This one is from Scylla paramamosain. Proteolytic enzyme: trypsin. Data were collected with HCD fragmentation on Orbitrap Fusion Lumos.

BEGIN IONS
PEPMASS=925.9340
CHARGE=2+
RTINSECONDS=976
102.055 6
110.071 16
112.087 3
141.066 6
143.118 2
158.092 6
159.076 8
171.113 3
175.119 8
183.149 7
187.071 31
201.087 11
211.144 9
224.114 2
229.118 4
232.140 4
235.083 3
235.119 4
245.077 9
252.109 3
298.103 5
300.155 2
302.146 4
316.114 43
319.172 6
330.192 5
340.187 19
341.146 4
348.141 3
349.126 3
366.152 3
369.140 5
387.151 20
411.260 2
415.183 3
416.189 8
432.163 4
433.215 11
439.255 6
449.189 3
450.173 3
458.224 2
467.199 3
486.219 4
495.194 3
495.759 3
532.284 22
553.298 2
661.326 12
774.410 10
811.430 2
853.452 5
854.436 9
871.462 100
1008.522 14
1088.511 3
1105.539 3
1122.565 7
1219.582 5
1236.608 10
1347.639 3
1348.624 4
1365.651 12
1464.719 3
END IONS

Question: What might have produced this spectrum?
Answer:
1. ADEAVENNHPLEVNSGR [high]

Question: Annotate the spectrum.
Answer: 102.055 (immonium E), 110.071 (immonium H), 112.087 (immonium R-NH3), 143.118 (int(AV-CO)), 158.092 (y1-NH3+), 159.076 (a2+), 171.113 (int(AV)), 175.119 (y1+), 183.149 (int(PL-CO)), 187.071 (b2+), 201.087 (int(EA)), 211.144 (int(PL)), 224.114 (int(NH-CO)), 229.118 (int(VE)), 232.140 (y2+), 235.119 (int(HP)), 245.077 (int(DE)), 252.109 (int(NH)), 298.103 (b3-H2O+), 300.155 (int(EAV)), 302.146 (y3-NH3+), 316.114 (b3+), 319.172 (y3+), 340.187 (int(PLE)), 366.152 (int(NNH)), 369.140 (b4-H2O+), 387.151 (b4+), 415.183 (int(DEAV)), 416.189 (y4-NH3+), 433.215 (y4+), 439.255 (int(PLEV)), 458.224 (a5+), 486.219 (b5+), 495.194 (int(ENNH)), 495.759 (y9-H2O++), 532.284 (y5+), 553.298 (int(PLEVN)), 661.326 (y6+), 774.410 (y7+), 853.452 (y8-H2O+), 854.436 (y8-NH3+), 871.462 (y8+), 1008.522 (y9+), 1105.539 (y10-NH3+), 1122.565 (y10+), 1219.582 (y11-NH3+), 1236.608 (y11+), 1347.639 (y12-H2O+), 1348.624 (y12-NH3+), 1365.651 (y12+), 1464.719 (y13+)

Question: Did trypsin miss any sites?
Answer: No missed cleavages.

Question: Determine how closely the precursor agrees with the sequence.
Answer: Error -1.1 ppm vs. calculated m/z 925.9350.